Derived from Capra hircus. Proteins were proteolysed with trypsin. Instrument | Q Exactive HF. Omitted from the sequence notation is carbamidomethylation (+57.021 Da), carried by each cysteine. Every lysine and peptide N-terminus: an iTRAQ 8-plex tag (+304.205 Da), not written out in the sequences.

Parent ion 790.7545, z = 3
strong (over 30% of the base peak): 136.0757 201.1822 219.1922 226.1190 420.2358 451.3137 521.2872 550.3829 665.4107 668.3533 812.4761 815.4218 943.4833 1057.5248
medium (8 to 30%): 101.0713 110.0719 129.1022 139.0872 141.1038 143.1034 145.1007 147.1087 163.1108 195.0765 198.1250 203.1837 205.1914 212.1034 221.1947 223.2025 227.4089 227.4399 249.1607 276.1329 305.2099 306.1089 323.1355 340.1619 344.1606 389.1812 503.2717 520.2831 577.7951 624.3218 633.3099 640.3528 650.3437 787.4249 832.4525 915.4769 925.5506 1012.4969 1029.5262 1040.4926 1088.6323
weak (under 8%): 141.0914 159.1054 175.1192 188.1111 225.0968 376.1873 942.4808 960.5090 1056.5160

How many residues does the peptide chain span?
The peptide is 14 residues long.

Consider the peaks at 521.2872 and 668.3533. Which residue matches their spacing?
For a gap of 147.0661, the match is phenylalanine (F), with residue mass 147.0684.

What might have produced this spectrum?
DTFFQNPQYIFDVK
P(correct): 99%

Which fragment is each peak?
101.0713: immonium Q
136.0757: immonium Y
198.1250: internal PQ-CO
212.1034: internal NP
226.1190: internal PQ
276.1329: internal FQ
305.2099: tag ion
340.1619: internal QNP
376.1873: internal IFD
389.1812: internal PQY
420.2358: b_1
451.3137: y_1
503.2717: b_2-H2O
521.2872: b_2
550.3829: y_2
640.3528: a_3
650.3437: b_3-H2O
665.4107: y_3
668.3533: b_3
787.4249: a_4
812.4761: y_4
815.4218: b_4
925.5506: y_5
943.4833: b_5
1029.5262: a_6
1040.4926: b_6-NH3
1057.5248: b_6
1088.6323: y_6

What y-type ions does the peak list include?
y1, y2, y3, y4, y5 and y6.